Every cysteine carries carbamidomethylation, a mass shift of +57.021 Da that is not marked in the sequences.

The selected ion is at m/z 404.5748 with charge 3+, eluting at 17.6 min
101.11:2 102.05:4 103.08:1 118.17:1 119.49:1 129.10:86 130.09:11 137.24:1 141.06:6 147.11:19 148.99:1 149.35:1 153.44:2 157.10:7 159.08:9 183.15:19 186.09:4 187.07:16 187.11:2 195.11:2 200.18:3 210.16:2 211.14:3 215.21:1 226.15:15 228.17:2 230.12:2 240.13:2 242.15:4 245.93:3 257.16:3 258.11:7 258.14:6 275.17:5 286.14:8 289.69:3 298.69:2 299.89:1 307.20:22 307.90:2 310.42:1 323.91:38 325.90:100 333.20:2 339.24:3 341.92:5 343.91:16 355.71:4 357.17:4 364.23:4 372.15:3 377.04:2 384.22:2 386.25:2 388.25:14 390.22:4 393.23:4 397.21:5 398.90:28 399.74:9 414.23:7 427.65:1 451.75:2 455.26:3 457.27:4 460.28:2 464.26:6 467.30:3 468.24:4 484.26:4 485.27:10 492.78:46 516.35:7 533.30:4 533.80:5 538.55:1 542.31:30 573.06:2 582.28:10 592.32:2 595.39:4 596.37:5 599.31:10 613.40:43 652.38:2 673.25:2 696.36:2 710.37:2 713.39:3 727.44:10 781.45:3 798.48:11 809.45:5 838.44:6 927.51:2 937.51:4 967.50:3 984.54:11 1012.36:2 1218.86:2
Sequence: KVGEANPKLQK (confidence 99%)
Theoretical neutral mass: 1210.7034 Da | Precursor error: -0.7 ppm | Explained intensity: 66% | Protein's organism: Homo sapiens | Residues whose order the peaks leave open: none
Peak labels:
129.10	y1-H2O
492.78	y9²⁺
613.40	y5
542.31	y10²⁺
398.90	p-NH3³⁺
307.20	y5²⁺
147.11	y1
187.07	internal-GE
226.15	internal-PK
388.25	y3
798.48	y7
984.54	y9
130.09	y1-NH3
599.31	b6
485.27	b5
727.44	y6
582.28	b6-NH3
159.08	internal-GE-CO
399.74	y7²⁺
286.14	internal-VGE
414.23	b4
157.10	internal-VG
516.35	y4
258.11	internal-GEA
258.14	y2-NH3
464.26	y8²⁺
596.37	y5-NH3
533.80	y10-NH3²⁺
275.17	y2
397.21	b4-NH3
355.71	y6-NH3²⁺
242.15	internal-LQ
484.26	y9-NH3²⁺
533.30	b10²⁺
457.27	a5
468.24	b5-NH3
186.09	internal-AN
102.05	E immonium
364.23	y6²⁺
781.45	y7-NH3
455.26	y8-H2O²⁺
372.15	internal-GEAN
200.18	a2
257.16	y2-H2O
467.30	internal-PKLQ
211.14	b2-NH3
339.24	internal-PKL
696.36	b7
101.11	a1
228.17	b2
210.16	b2-H2O
298.69	y5-NH3²⁺

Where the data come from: Sample origin: Homo sapiens. Fragmentation by HCD.